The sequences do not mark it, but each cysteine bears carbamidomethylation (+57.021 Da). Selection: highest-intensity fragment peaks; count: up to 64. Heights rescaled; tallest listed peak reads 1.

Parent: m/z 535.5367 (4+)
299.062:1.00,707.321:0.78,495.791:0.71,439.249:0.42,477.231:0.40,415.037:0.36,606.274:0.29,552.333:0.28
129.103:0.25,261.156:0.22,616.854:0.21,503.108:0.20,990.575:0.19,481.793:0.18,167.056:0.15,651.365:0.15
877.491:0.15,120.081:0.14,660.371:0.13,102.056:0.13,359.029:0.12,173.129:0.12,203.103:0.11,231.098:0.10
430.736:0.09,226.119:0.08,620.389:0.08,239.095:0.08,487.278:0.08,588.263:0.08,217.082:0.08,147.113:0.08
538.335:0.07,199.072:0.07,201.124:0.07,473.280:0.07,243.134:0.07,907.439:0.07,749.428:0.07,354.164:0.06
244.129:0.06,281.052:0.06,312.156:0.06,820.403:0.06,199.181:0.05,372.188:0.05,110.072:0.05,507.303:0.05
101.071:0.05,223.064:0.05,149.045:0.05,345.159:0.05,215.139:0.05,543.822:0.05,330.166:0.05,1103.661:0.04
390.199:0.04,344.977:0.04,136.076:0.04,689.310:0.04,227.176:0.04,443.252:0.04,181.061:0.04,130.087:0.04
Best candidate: KIQHLEQLLESITESENK
Conf.: confident
Mods: none
Molecular formula: C92H155N25O33
Precursor error: -2.0 ppm
Protein match: Nesprin-2 (SYNE2, Q8WXH0)
Protein's organism: Homo sapiens
Stretches of unproven order: K1-H4
Annotation: 101.07 imm Q, 102.06 imm E, 110.07 imm H, 129.10 y1-H2O, 130.09 y1-NH3, 147.11 y1, 173.13 internal SI-CO, 199.07 internal ES-H2O, 199.18 internal LL-CO, 201.12 internal SI, 203.10 internal TE-CO, 215.14 internal IT, 217.08 internal ES, 227.18 internal LL, 231.10 internal TE, 243.13 internal LE, 244.13 y2-NH3, 261.16 y2, 312.16 internal LES-H2O, 330.17 internal LES, 345.16 y6-H2O^2+, 354.16 y6^2+, 372.19 y3-H2O, 390.20 y3, 430.74 b7-NH3^2+, 439.25 b7^2+, 443.25 internal LLES, 477.23 y4, 487.28 b8-NH3^2+, 495.79 b8^2+, 507.30 b4, 543.82 b9-NH3^2+, 552.33 b9^2+, 588.26 y5-H2O, 606.27 y5, 616.85 b10^2+, 620.39 b5, 651.37 b11-H2O^2+, 660.37 b11^2+, 689.31 y6-H2O, 707.32 y6, 749.43 b6, 820.40 y7, 877.49 b7, 907.44 y8, 990.58 b8, 1103.66 b9

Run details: Taxonomy: Homo sapiens. Experimental condition: material: bladder tissue; method: LC-MS/MS, Q Exactive HF. The peptides come from proteins digested with trypsin. MS2 fragmentation method: HCD.